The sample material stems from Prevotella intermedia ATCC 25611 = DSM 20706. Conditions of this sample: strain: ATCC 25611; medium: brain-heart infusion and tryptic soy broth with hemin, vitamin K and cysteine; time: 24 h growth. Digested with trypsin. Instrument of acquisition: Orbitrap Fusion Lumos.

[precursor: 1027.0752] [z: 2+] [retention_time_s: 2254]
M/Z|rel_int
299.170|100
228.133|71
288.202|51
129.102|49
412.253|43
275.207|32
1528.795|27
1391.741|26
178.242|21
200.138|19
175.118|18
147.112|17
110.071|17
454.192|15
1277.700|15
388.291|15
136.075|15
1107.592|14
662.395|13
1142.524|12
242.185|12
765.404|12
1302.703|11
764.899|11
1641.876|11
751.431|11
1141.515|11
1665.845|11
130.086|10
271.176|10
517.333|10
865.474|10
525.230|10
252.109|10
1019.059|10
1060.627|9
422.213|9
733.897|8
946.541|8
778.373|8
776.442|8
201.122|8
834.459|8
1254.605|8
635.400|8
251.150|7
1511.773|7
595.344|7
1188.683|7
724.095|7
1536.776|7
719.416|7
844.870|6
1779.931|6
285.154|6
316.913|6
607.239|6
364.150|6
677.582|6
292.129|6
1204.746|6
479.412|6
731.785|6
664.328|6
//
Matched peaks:
- 147.112: y1 +K
- 275.207: y2 +K
- 388.291: y3 +I
- 517.333: y4 +E
- 751.431: y6 +YA
- 865.474: y7 +N
- 1107.592: y9 +IE
- 1277.700: y11 +GI
- 1391.741: y12 +N
- 1528.795: y13 +H
- 764.899: y13^2
- 1641.876: y14 +I
- 228.133: b2 +NL
- 299.170: b3 +A
- 412.253: b4 +I
- 662.395: b6 +IH
- 776.442: b7 +N
- 946.541: b9 +GI
- 1188.683: b11 +IE
- 1302.703: b12 +N
- 1665.845: b15 +YAE
- 129.102: y1-H2O
- 130.086: y1-NH3
- 1511.773: y13-NH3
- 200.138: a2
- 271.176: a3
- 242.185: internal-IK
- 251.150: internal-IH
- 252.109: internal-HN
- 285.154: internal-NGI
- 364.150: internal-YAE
- 422.213: internal-IHNG
- 110.071: immonium H
- 136.075: immonium Y
- 765.404: y13^2+i
Best match: NLAIIHNGIIENYAEIKK, firm, 99%
PTMs: none
Formula: C93H153N25O27
Matched intensity: 69%
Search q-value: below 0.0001
From protein: Glutamine--fructose-6-phosphate aminotransferase [isomerizing] (glmS, A0A1P8JKJ2)
Order not fixed by the main ion series: N1-L2, G8-I9, I10-E11, Y13-A14